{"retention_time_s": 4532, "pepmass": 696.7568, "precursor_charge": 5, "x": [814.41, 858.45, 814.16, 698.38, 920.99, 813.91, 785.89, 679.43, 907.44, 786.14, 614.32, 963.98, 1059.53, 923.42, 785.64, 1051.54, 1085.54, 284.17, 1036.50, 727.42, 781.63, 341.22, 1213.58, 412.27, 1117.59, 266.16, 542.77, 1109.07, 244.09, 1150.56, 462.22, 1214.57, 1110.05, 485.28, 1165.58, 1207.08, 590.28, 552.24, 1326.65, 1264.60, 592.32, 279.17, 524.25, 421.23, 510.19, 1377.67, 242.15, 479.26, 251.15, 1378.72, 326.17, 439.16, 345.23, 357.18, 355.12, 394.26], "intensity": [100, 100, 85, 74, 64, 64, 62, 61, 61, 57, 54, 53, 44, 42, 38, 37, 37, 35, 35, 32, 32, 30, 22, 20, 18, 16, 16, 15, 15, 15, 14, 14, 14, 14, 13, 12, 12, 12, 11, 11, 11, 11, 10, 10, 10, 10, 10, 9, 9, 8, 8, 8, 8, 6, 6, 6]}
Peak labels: 284.17 (y2) | 412.27 (y3) | 614.32 (y5) | 727.42 (y6) | 421.23 (y7++) | 542.77 (y9++) | 1213.58 (y10) | 1326.65 (y11) | 1059.53 (y18++) | 1109.07 (y19++) | 341.22 (b3) | 1150.56 (b11) | 266.16 (y2-H2O) | 394.26 (y3-H2O)
Suggested sequence: NLIDEGHAATQLVNQLHDAIIENENLSDKHK
Confidence in the match: fairly high
Theoretical neutral mass: 3478.7441 Da; Intensity explained: 20%; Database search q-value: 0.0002; Source protein: Replication factor C subunit 4 (Rfc4, Q99J62); Location: 295-325; Organism: Mus musculus; Measured neutral mass: 3478.748 Da

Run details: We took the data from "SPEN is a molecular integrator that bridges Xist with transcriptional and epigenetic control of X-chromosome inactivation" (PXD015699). Sample origin: Mus musculus. Recorded for this sample: material: nuclear extract; extract: GFP-trap immunoprecipitate. Enzymatic digestion was performed using trypsin. Setup: Q Exactive HF-X, HCD.